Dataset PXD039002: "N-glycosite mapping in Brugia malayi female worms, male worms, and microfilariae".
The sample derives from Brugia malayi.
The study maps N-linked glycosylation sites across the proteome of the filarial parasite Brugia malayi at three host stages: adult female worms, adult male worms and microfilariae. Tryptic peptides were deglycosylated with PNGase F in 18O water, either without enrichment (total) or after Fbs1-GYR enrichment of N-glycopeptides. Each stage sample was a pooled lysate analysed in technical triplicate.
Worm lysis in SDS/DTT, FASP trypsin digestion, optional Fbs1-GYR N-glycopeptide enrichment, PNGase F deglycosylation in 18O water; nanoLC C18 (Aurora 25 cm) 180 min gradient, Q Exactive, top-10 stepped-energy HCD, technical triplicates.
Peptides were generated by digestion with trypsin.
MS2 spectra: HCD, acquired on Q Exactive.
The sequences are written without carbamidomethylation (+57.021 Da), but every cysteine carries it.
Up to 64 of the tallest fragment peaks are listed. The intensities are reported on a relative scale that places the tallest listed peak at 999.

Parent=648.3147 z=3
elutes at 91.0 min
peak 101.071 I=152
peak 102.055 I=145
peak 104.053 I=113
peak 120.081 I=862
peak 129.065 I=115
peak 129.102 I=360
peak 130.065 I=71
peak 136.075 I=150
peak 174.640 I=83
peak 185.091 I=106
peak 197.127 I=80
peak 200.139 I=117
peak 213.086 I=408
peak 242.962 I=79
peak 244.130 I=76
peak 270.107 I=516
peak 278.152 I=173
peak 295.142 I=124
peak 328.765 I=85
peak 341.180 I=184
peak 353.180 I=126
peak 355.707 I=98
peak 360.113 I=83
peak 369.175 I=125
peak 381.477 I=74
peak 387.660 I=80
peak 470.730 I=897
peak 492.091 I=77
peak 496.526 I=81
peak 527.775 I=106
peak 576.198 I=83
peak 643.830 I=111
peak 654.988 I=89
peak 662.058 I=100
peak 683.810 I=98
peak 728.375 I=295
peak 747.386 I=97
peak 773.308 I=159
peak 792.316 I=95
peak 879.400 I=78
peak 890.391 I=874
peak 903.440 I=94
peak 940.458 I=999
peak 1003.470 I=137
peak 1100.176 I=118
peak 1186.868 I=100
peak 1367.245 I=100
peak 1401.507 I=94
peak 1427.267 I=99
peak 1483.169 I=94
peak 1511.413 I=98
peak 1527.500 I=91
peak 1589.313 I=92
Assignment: KMEEEGSVIPDGVFFMK, fairly high, 90%
Modifications: none | Formula: C87H135N19O27S2 | Monoisotopic mass: 1941.9216 Da | Intensity explained: 64% | From protein: Ubiquitin carboxyl-terminal hydrolase (Bm13846, A0A0H5S0S1) | Taxon: Brugia malayi | Observed mass: 1941.922 Da | Order taken from the database: K1-V8, P10-D11, G12-F15, M16-K17
Matched peaks: 102.055 = imm E, 104.053 = imm M, 120.081 = imm F, 129.102 = y1-H2O, 185.091 = PD-CO internal, 213.086 = PD internal, 244.130 = GSV internal, 270.107 = PDG internal, 278.152 = y2, 295.142 = FF internal, 369.175 = PDGV internal, 470.730 = y8++, 728.375 = y6, 773.308 = b7-H2O, 890.391 = b8, 940.458 = y8, 1003.470 = b9